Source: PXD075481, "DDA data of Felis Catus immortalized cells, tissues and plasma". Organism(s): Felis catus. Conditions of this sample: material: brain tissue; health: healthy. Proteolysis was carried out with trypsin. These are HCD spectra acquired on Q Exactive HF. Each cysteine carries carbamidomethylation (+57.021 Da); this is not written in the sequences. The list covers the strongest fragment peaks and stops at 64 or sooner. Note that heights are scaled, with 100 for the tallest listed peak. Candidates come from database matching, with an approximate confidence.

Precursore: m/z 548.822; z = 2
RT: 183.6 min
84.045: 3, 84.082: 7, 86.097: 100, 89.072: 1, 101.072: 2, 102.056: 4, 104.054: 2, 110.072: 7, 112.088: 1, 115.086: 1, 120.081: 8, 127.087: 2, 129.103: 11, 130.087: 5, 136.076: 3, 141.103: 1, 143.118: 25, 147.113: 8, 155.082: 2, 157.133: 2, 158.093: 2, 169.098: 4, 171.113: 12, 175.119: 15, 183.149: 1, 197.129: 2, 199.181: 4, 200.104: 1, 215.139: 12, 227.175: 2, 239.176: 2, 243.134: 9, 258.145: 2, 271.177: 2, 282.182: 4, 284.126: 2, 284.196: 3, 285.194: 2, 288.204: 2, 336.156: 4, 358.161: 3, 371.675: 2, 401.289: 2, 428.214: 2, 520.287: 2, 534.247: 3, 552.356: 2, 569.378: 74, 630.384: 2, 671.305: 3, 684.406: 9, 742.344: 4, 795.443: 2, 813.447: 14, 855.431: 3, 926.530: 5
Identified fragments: 175.119 y1; 288.204 y2; 401.289 y3; 569.378 y5; 285.194 y5^2; 684.406 y6; 813.447 y7; 926.530 y8; 171.113 b2; 284.196 b3; 158.093 y1-NH3; 271.177 y2-NH3; 552.356 y5-NH3; 795.443 y7-H2O; 143.118 a2; 141.103 PA-CO internal; 169.098 PA internal; 199.181 LI-CO internal; 215.139 IE-CO internal; 227.175 LI internal; 243.134 IE internal; 282.182 PAL internal; 284.126 DPA internal; 358.161 IED internal; 84.045 immonium E-H2O; 86.097 immonium L/I; 102.056 immonium E; 112.088 immonium R-NH3
Call: GLIEDPALIR (99%)
PTMs: none | Chemical formula: C49H85N13O15 | Monoisotopic mass: 1095.6288 Da | Intensity explained: 77% | Backbone bonds with an ion: 7 of 9 | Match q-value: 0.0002 | Source protein: NADH dehydrogenase [ubiquinone] 1 beta subcomplex subunit 4 (NDUFB4, A0ABI7YHT9) | Location: 58-67 | Order not shown by the fragments: G1-L2, P6-A7